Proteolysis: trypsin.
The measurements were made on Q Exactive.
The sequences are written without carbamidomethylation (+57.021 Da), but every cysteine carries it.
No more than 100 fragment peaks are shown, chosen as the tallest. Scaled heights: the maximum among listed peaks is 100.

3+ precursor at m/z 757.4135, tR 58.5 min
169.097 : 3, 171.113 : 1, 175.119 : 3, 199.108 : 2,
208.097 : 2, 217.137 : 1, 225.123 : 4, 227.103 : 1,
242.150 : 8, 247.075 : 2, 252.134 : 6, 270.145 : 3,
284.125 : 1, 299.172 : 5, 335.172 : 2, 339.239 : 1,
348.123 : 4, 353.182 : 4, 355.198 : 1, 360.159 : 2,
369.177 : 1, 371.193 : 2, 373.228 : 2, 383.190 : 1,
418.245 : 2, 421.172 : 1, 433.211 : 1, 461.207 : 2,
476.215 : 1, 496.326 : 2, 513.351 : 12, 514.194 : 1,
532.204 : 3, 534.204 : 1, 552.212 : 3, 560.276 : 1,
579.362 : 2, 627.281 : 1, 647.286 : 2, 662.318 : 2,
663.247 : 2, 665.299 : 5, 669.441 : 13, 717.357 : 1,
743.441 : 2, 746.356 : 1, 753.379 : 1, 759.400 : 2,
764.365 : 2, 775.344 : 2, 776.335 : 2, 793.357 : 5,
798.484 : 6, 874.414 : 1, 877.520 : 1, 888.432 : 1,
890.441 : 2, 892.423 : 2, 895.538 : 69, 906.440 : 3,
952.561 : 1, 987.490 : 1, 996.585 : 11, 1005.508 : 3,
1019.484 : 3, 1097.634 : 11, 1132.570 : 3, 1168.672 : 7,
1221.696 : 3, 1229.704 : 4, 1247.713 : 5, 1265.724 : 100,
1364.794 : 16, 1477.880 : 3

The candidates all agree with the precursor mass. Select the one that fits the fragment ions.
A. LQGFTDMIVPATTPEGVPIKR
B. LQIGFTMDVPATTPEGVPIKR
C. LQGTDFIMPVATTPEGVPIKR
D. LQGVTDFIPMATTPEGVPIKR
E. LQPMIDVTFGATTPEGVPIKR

Answer A: LQGFTDMIVPATTPEGVPIKR. b and y ion matches: 17 for A, 13 for B, 13 for C, 10 for D and 9 for E.

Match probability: 0.99
Peak annotations: 169.097 is internal PA | 171.113 is internal TP-CO | 175.119 is y1 | 199.108 is internal TP | 225.123 is b2-NH3 | 227.103 is internal PE | 242.150 is b2 | 247.075 is internal DM | 252.134 is internal PAT-H2O | 270.145 is internal PAT | 284.125 is internal PEG | 299.172 is b3 | 339.239 is internal PIK | 348.123 is internal TDM | 360.159 is internal DMI | 371.193 is internal PATT | 383.190 is internal PEGV | 421.172 is internal GFTD | 461.207 is internal TDMI | 496.326 is y4-NH3 | 513.351 is y4 | 662.318 is b6 | 669.441 is y6 | 775.344 is b7-H2O | 776.335 is b7-NH3 | 793.357 is b7 | 798.484 is y7 | 877.520 is y8-H2O | 888.432 is b8-H2O | 895.538 is y8 | 906.440 is b8 | 987.490 is b9-H2O | 996.585 is y9 | 1005.508 is b9 | 1097.634 is y10 | 1168.672 is y11 | 1247.713 is y12-H2O | 1265.724 is y12 | 1364.794 is y13 | 1477.880 is y14